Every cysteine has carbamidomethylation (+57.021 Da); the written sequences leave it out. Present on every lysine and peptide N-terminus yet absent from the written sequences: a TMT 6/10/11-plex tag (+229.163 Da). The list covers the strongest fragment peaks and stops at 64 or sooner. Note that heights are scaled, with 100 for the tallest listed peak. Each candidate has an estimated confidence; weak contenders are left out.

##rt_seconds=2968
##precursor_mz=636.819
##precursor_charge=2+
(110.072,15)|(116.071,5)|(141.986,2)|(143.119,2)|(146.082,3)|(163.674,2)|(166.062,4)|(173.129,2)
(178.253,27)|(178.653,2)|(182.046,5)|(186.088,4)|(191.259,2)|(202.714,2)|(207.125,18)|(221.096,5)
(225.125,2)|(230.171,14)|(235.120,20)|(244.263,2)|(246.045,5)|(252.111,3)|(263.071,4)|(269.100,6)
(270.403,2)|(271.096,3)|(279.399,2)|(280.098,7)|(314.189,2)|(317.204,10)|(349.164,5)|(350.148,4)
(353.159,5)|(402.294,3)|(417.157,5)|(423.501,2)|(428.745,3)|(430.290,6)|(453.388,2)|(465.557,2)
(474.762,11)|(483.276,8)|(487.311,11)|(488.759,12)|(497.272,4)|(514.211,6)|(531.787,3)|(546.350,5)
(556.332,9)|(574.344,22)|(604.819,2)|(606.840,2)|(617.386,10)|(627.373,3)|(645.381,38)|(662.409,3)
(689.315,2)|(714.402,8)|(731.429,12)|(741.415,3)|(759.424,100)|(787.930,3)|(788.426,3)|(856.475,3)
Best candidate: SLGSANPHNM(+15.99)
Match confidence: high, 99%
Molecular formula: C49[13C]4H86N15[15N]O18S
Calculated monoisotopic mass: 1271.6131 Da
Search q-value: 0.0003
Protein: Small ribosomal subunit protein uS5 (rpsE, B8G1Y3)
Protein's organism: Desulfitobacterium hafniense
Measured neutral mass: 1271.623 Da
Cleavage: one end was not made by the enzyme
Residues the ladder does not order: N9-M10
Labelled peaks:
| m/z | ion |
|---|---|
| 759.424 | b6 |
| 645.381 | b5 |
| 574.344 | b4 |
| 235.120 | internal PH |
| 207.125 | internal PH-28 |
| 110.072 | imm. H |
| 230.171 | tag ion |
| 731.429 | a6 |
| 488.759 | b8-17(2+) |
| 487.311 | b3 |
| 617.386 | a5 |
| 317.204 | b1 |
| 556.332 | b4-18 |
| 280.098 | y2 |
| 514.211 | y4 |
| 430.290 | b2 |
| 353.159 | y3-64 |
| 417.157 | y3 |
| 546.350 | a4 |
| 349.164 | internal NPH |
| 186.088 | internal AN |
| 263.071 | y2-17 |
| 497.272 | b8(2+) |
| 350.148 | y6(2+) |
| 856.475 | b7 |
| 252.111 | internal HN |
| 402.294 | a2 |
| 741.415 | b6-18 |
| 627.373 | b5-18 |
| 604.819 | precursor-64(2+) |

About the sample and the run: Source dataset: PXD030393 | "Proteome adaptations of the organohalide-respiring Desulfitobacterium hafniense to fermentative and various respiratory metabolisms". The analysed material came from Desulfitobacterium hafniense DCB-2. Conditions of this sample: strain: DCB-2; material: cells; extract: OFF-Gel peptide fraction; fraction: 09. Protein cleavage by trypsin. For these measurements the instrument was Orbitrap Fusion Lumos and fragmentation was done by HCD.